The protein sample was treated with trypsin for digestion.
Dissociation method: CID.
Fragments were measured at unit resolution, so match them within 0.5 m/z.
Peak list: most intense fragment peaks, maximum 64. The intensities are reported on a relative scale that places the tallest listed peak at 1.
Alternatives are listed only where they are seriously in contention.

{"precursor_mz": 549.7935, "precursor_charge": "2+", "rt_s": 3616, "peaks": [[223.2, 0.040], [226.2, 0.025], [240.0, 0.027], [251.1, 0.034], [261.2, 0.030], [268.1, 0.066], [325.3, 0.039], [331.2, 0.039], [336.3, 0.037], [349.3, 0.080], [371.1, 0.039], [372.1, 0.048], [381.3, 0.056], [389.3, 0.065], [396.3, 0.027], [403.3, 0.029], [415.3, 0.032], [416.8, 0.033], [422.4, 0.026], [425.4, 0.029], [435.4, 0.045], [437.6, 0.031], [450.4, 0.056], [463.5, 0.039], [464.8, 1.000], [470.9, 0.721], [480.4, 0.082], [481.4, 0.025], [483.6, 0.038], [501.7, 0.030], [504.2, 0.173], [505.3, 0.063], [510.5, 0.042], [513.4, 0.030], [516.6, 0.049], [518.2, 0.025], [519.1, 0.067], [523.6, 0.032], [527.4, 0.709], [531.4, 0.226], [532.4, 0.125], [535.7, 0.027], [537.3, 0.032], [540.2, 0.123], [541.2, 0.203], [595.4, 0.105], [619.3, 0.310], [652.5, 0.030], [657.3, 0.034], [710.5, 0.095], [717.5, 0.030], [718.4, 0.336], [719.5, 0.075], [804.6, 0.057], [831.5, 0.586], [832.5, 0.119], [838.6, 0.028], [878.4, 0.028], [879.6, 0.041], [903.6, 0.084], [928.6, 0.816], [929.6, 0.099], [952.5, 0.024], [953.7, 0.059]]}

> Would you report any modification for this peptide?
Yes. To be listed: carbamidomethylation on the N-terminus.

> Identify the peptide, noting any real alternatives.
(+57.02)-LPLVDDQNK (probable)

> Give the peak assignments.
{"y_8(2+)": 464.8, "y_8": 928.6, "y_7": 831.5, "y_6": 718.4, "y_5": 619.3, "precursor-18(2+)": 541.2, "y_4": 504.2, "y_7 iso1": 832.5, "b_5": 595.4, "y_8 iso1": 929.6, "b_6": 710.5, "b_4": 480.4, "y_6 iso1": 719.5, "y_3": 389.3, "y_4 iso1": 505.3, "b_3": 381.3, "y_2": 261.2, "b_7": 838.6, "b_4 iso1": 481.4, "b_8": 952.5}

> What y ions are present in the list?
y2, y3, y4, y5, y6, y7 and y8.

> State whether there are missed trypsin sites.
It has none.

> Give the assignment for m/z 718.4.
That's y_6 at m/z 718.4, in other words the last 6 residues (VDDQNK), charge 1+.

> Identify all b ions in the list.
b3, b4, b5, b6, b7 and b8.